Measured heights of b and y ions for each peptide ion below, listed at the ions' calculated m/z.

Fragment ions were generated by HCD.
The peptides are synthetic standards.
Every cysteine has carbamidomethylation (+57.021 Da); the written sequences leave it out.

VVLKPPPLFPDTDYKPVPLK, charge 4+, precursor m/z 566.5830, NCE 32
BEGIN PEAKS
#1 [636.845 100] "y11(2+)"
#2 [357.250 100] "y3"
#3 [553.371 89] "y5"
#4 [863.974 86] "y15(2+)"
#5 [576.319 51] "y15(3+)"
#6 [147.113 43] "y1"
#7 [710.380 37] "y12(2+)"
#8 [317.718 34] "b6(2+)"
#9 [422.768 31] "y7(2+)"
#10 [844.565 31] "b8"
#11 [199.144 29] "b2"
#12 [530.805 22] "y9(2+)"
#13 [608.670 21] "y16(3+)"
#14 [1272.683 20] "y11"
#15 [991.634 16] "b9"
#16 [537.376 16] "b5"
#17 [912.501 14] "y16(2+)"
#18 [636.361 11] "b17(3+)"
#19 [424.899 10] "y11(3+)"
#20 [634.429 9] "b6"
#21 [366.244 9] "b7(2+)"
#22 [260.197 9] "y2"
#23 [681.466 9] "y6"
#24 [1175.631 9] "y10"
#25 [588.319 8] "y10(2+)"
#26 [603.338 8] "b16(3+)"
#27 [1060.604 8] "y9"
#28 [496.321 8] "b9(2+)"
#29 [959.556 7] "y8"
#30 [855.977 6] "b15(2+)"
#31 [602.360 5] "b11(2+)"
#32 [766.922 5] "y13(2+)"
#33 [277.189 4] "y5(2+)"
#34 [341.237 4] "y6(2+)"
#35 [312.228 4] "b3"
END PEAKS

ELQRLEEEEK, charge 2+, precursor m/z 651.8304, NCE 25
BEGIN PEAKS
#1 [1027.505 100] "b8"
#2 [276.155 90] "y2"
#3 [1156.548 74] "b9"
#4 [147.113 52] "y1"
#5 [898.463 45] "b7"
#6 [587.309 37] "y9(2+)"
#7 [769.420 32] "b6"
#8 [405.198 29] "y3"
#9 [534.241 28] "y4"
#10 [663.283 9] "y5"
#11 [527.294 8] "b4"
#12 [640.378 7] "b5"
#13 [776.367 7] "y6"
#14 [530.767 5] "y8(2+)"
#15 [1060.527 5] "y8"
#16 [243.134 4] "b2"
#17 [514.256 4] "b8(2+)"
#18 [932.468 3] "y7"
#19 [449.735 3] "b7(2+)"
END PEAKS

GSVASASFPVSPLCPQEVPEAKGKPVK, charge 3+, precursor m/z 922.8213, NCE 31
BEGIN PEAKS
#1 [1030.564 100] "y19(2+)"
#2 [888.987 39] "y16(2+)"
#3 [953.578 38] "y9"
#4 [1406.800 37] "y13"
#5 [932.503 32] "y17(2+)"
#6 [1104.098 20] "y20(2+)"
#7 [343.234 20] "y3"
#8 [1147.614 12] "y21(2+)"
#9 [783.919 10] "y14(2+)"
#10 [703.904 9] "y13(2+)"
#11 [528.350 9] "y5"
#12 [1226.649 9] "y23(2+)"
#13 [244.129 8] "b3"
#14 [315.166 7] "b4"
#15 [1052.646 7] "y10"
#16 [727.482 5] "y7"
#17 [1566.831 4] "y14"
#18 [402.198 4] "b5"
#19 [1776.968 4] "y16"
#20 [477.293 4] "y9(2+)"
#21 [1181.689 4] "y11"
#22 [656.445 3] "y6"
#23 [560.267 3] "b7"
#24 [707.336 3] "b8"
#25 [982.038 3] "y18(2+)"
#26 [147.113 2] "y1"
#27 [473.235 2] "b6"
#28 [1262.167 2] "y24(2+)"
#29 [471.329 2] "y4"
END PEAKS

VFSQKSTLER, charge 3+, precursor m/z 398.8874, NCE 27
BEGIN PEAKS
#1 [548.293 100] "y9(2+)"
#2 [474.759 96] "y8(2+)"
#3 [605.325 67] "y5"
#4 [733.420 44] "y6"
#5 [518.293 17] "y4"
#6 [175.119 14] "y1"
#7 [367.214 13] "y6(2+)"
#8 [247.144 10] "b2"
#9 [417.246 10] "y3"
#10 [304.162 7] "y2"
#11 [431.243 7] "y7(2+)"
#12 [861.479 6] "y7"
#13 [948.511 2] "y8"
#14 [259.650 1] "y4(2+)"
#15 [334.176 1] "b3"
#16 [209.126 1] "y3(2+)"
END PEAKS

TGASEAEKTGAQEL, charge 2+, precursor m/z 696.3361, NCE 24
BEGIN PEAKS
#1 [630.789 100] "b13(2+)"
#2 [946.484 52] "y9"
#3 [875.447 44] "y8"
#4 [1131.528 36] "b12"
#5 [230.114 31] "b3"
#6 [746.404 28] "y7"
#7 [1162.559 28] "y11"
#8 [159.076 25] "b2"
#9 [566.267 24] "b12(2+)"
#10 [446.188 23] "b5"
#11 [261.145 22] "y2"
#12 [646.268 21] "b7"
#13 [1003.469 21] "b11"
#14 [1075.527 19] "y10"
#15 [517.225 17] "b6"
#16 [317.146 17] "b4"
#17 [618.309 16] "y6"
#18 [774.363 13] "b8"
#19 [617.302 13] "y12(2+)"
#20 [389.203 12] "y3"
#21 [581.783 8] "y11(2+)"
#22 [932.432 8] "b10"
#23 [132.102 5] "y1"
#24 [1233.596 4] "y12"
#25 [460.240 4] "y4"
#26 [1260.570 4] "b13"
#27 [645.812 3] "y13(2+)"
#28 [502.238 2] "b11(2+)"
#29 [1290.617 1] "y13"
#30 [538.267 1] "y10(2+)"
END PEAKS

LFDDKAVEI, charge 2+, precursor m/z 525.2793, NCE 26
BEGIN PEAKS
#1 [789.399 100] "y7"
#2 [789.414 100] "b7"
#3 [936.467 31] "y8"
#4 [918.457 29] "b8"
#5 [261.160 23] "b2"
#6 [132.102 20] "y1"
#7 [674.372 9] "y6"
#8 [459.732 8] "b8(2+)"
#9 [690.346 7] "b6"
#10 [468.737 5] "y8(2+)"
#11 [376.187 4] "b3"
#12 [559.345 2] "y5"
#13 [491.214 2] "b4"
#14 [619.309 2] "b5"
#15 [395.203 1] "y7(2+)"
#16 [395.211 1] "b7(2+)"
#17 [360.213 1] "y3"
END PEAKS

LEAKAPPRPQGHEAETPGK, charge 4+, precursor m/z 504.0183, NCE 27
BEGIN PEAKS
#1 [590.980 100] "y17(3+)"
#2 [471.253 66] "b13(3+)"
#3 [641.854 50] "b12(2+)"
#4 [243.134 48] "b2"
#5 [786.400 43] "y15(2+)"
#6 [602.314 37] "y6"
#7 [750.881 32] "y14(2+)"
#8 [147.113 32] "y1"
#9 [633.994 31] "y18(3+)"
#10 [524.602 27] "y15(3+)"
#11 [575.778 27] "y11(2+)"
#12 [500.923 23] "y14(3+)"
#13 [428.239 23] "b12(3+)"
#14 [537.946 22] "b15(3+)"
#15 [494.932 20] "b14(3+)"
#16 [301.187 20] "y3"
#17 [567.301 20] "y16(3+)"
#18 [622.987 18] "b18(3+)"
END PEAKS

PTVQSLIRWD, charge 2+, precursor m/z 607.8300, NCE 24
BEGIN PEAKS
#1 [789.425 100] "y6"
#2 [917.484 91] "y7"
#3 [199.108 84] "b2"
#4 [1016.552 83] "y8"
#5 [476.225 68] "y3"
#6 [426.235 58] "b4"
#7 [589.309 52] "y4"
#8 [541.311 52] "b9(2+)"
#9 [448.272 47] "b8(2+)"
#10 [298.176 37] "b3"
#11 [1117.600 35] "y9"
#12 [702.393 32] "y5"
#13 [320.124 28] "y2"
#14 [895.536 22] "b8"
#15 [626.351 20] "b6"
#16 [739.435 17] "b7"
#17 [508.780 17] "y8(2+)"
#18 [513.267 16] "b5"
#19 [395.216 16] "y6(2+)"
#20 [459.246 7] "y7(2+)"
#21 [559.304 5] "y9(2+)"
END PEAKS

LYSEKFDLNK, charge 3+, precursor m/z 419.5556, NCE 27
BEGIN PEAKS
#1 [490.756 100] "y8(2+)"
#2 [572.288 79] "y9(2+)"
#3 [147.113 14] "y1"
#4 [636.335 13] "y5"
#5 [764.430 9] "y6"
#6 [277.155 9] "b2"
#7 [382.719 8] "y6(2+)"
#8 [498.755 7] "b8(2+)"
#9 [261.156 6] "y2"
#10 [374.240 6] "y3"
#11 [447.240 6] "y7(2+)"
#12 [489.267 5] "y4"
#13 [131.081 3] "y2(2+)"
#14 [893.473 2] "y7"
END PEAKS

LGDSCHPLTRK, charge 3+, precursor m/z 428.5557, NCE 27
BEGIN PEAKS
#1 [585.788 100] "y10(2+)"
#2 [614.398 29] "y5"
#3 [499.764 20] "y8(2+)"
#4 [557.277 19] "y9(2+)"
#5 [751.457 5] "y6"
#6 [171.113 5] "b2"
#7 [307.703 5] "y5(2+)"
#8 [376.232 4] "y6(2+)"
#9 [456.248 3] "y7(2+)"
#10 [517.346 2] "y4"
#11 [404.262 2] "y3"
#12 [286.140 1] "b3"
#13 [147.113 1] "y1"
#14 [911.488 1] "y7"
#15 [303.214 1] "y2"
#16 [670.261 1] "b6"
#17 [767.314 1] "b7"
#18 [335.634 1] "b6(2+)"
#19 [998.520 1] "y8"
END PEAKS